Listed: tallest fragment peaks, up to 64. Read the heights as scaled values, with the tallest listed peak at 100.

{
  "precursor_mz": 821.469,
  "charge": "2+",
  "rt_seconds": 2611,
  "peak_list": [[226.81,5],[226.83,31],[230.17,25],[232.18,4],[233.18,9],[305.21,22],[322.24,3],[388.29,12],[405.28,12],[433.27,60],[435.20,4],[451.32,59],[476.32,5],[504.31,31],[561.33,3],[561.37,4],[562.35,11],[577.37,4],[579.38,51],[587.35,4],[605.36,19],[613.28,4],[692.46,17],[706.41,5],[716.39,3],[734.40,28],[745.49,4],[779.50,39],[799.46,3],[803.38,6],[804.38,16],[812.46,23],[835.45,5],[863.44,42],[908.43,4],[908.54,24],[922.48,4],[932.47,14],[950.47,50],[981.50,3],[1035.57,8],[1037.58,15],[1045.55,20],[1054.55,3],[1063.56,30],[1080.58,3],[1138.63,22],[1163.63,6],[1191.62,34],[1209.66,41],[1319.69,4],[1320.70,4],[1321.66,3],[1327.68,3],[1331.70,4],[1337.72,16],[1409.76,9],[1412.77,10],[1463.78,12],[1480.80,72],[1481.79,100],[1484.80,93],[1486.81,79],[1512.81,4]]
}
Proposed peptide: (+304.21)-QATEESIQK(+304.21), 0.99
Theoretical neutral mass: 1640.9230 Da
Share of listed intensity explained: 55%
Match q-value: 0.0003
From protein: Biosynthetic arginine decarboxylase (speA, Q6MQU4)
Organism: Bdellovibrio bacteriovorus
Precursor neutral mass: 1640.923 Da
Fragment assignments: 451.32 = y1; 579.38 = y2; 692.46 = y3; 779.50 = y4; 908.54 = y5; 1037.58 = y6; 1138.63 = y7; 1209.66 = y8; 433.27 = b1; 504.31 = b2; 605.36 = b3; 734.40 = b4; 863.44 = b5; 950.47 = b6; 1063.56 = b7; 1191.62 = b8; 562.35 = y2-NH3; 587.35 = b3-H2O; 716.39 = b4-H2O; 932.47 = b6-H2O; 1045.55 = b7-H2O; 405.28 = a1; 476.32 = a2; 577.37 = a3; 706.41 = a4; 835.45 = a5; 922.48 = a6; 1035.57 = a7; 812.46 = p-H2O^2; 305.21 = whole tag

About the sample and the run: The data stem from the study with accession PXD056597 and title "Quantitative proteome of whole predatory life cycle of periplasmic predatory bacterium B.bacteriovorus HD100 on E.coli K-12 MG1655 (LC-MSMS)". Species: Bdellovibrio bacteriovorus HD100. Conditions of this sample: strain: HD100 and K-12 MG1655; material: cell pellet; genotype: wild type; medium: Ca/HEPES buffer. Protease used: trypsin. Mass spectrometer: Orbitrap Fusion Lumos.